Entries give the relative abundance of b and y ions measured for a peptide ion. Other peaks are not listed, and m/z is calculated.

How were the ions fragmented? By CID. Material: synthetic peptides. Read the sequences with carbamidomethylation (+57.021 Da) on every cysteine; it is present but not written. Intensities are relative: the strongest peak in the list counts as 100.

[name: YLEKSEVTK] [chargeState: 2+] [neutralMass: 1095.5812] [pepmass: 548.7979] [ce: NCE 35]
MZ         int        label
================================
238.639    1          y(4)^2
248.160    9          y(2)
277.155    23         b(2)
282.155    1          y(5)^2
311.166    1          b(5)^2
346.203    1          y(6)^2
347.229    10         y(3)
375.687    1          b(6)^2
406.197    7          b(3)
410.724    8          y(7)^2
425.221    1          b(7)^2
467.266    31         y(8)^2
475.745    1          b(8)^2
476.271    4          y(4)
534.292    2          b(4)
563.304    32         y(5)
621.324    2          b(5)
691.398    40         y(6)
750.367    7          b(6)
820.441    100        y(7)
849.435    13         b(7)
933.525    8          y(8)
950.483    13         b(8)
END

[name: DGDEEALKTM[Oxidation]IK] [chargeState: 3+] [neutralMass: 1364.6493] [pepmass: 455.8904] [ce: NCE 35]
MZ         int        label
================================
147.113    1          y(1)
173.056    9          b(2)
204.120    1          y(3)^2
260.197    2          y(2)
288.083    6          b(3)
318.691    16         y(5)^2
375.233    7          y(6)^2
407.232    3          y(3)
410.752    18         y(7)^2
475.273    29         y(8)^2
480.219    1          b(9)^2
508.280    13         y(4)
539.794    86         y(9)^2
546.168    2          b(5)
553.737    1          b(10)^2
597.308    100        y(10)^2
610.279    2          b(11)^2
617.205    3          b(6)
625.818    23         y(11)^2
636.375    2          y(5)
730.289    1          b(7)
749.459    1          y(6)
820.496    1          y(7)
858.384    1          b(8)
949.539    1          y(8)
959.432    1          b(9)
1106.467   1          b(10)
END

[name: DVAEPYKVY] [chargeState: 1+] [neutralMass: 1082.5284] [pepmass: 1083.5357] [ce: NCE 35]
MZ         int        label
================================
409.245    5          y(3)
415.182    1          b(4)
512.235    1          b(5)
572.308    1          y(4)
669.361    34         y(5)
675.298    6          b(6)
798.403    3          y(6)
803.393    9          b(7)
869.440    7          y(7)
902.462    100        b(8)
968.509    9          y(8)
END

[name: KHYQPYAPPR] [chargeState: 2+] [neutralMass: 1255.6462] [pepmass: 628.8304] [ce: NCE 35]
MZ         int        label
================================
266.161    2          b(2)
272.172    1          y(2)
302.166    1          y(5)^2
369.224    5          y(3)
429.224    4          b(3)
440.262    1          y(4)
493.248    1          b(8)^2
496.253    1          y(8)^2
541.775    1          b(9)^2
557.283    4          b(4)
564.783    100        y(9)^2
603.325    2          y(5)
654.336    1          b(5)
700.378    19         y(6)
817.399    1          b(6)
828.436    12         y(7)
888.436    4          b(7)
985.489    1          b(8)
991.500    18         y(8)
1082.542   1          b(9)
1128.558   2          y(9)
END

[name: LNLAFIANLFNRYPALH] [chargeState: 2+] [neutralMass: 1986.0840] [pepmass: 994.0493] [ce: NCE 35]
MZ         int        label
================================
340.198    3          y(3)
341.218    6          b(3)
412.255    6          b(4)
437.251    61         y(4)
509.267    3          y(8)^2
559.324    15         b(5)
600.314    22         y(5)
658.349    5          y(11)^2
672.408    13         b(6)
694.396    20         b(12)^2
714.891    5          y(12)^2
743.445    10         b(7)
756.415    39         y(6)
788.425    23         y(13)^2
823.944    18         y(14)^2
824.454    25         b(14)^2
857.488    15         b(8)
859.972    79         b(15)^2
870.458    48         y(7)
880.486    42         y(15)^2
916.515    32         b(16)^2
937.507    19         y(16)^2
970.572    24         b(9)
1017.526   74         y(8)
1117.641   9          b(10)
1130.611   31         y(9)
1231.683   5          b(11)
1244.653   65         y(10)
1315.691   100        y(11)
1387.784   44         b(12)
1428.775   33         y(12)
1550.848   99         b(13)
1575.843   14         y(13)
1646.880   6          y(14)
1647.901   10         b(14)
1718.938   27         b(15)
1759.964   1          y(15)
1832.022   78         b(16)
1874.007   1          y(16)
END

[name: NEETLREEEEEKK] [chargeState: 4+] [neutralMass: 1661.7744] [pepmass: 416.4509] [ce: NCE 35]
MZ         int        label
================================
135.422    1          y(3)^3
138.108    1          y(2)^2
147.113    1          y(1)
202.629    3          y(3)^2
221.450    1          y(5)^3
244.093    7          b(2)
264.464    1          y(6)^3
267.150    2          y(4)^2
275.208    3          y(2)
331.671    4          y(5)^2
359.512    13         y(8)^3
372.188    1          b(6)^2
373.135    2          b(3)
396.193    8          y(6)^2
430.889    62         y(10)^3
436.709    1          b(7)^2
460.714    6          y(7)^2
474.183    100        b(4)
501.230    3          b(8)^2
506.230    1          b(12)^3
516.918    35         y(12)^3
533.293    2          y(4)
538.765    2          y(8)^2
565.752    3          b(9)^2
587.267    1          b(5)
595.307    2          y(9)^2
630.273    2          b(10)^2
645.830    3          y(10)^2
662.336    1          y(5)
694.794    2          b(11)^2
710.352    1          y(11)^2
743.368    1          b(6)
758.842    1          b(12)^2
791.378    1          y(6)
872.411    1          b(7)
920.421    1          y(7)
1001.453   1          b(8)
1130.496   1          b(9)
1259.539   1          b(10)
END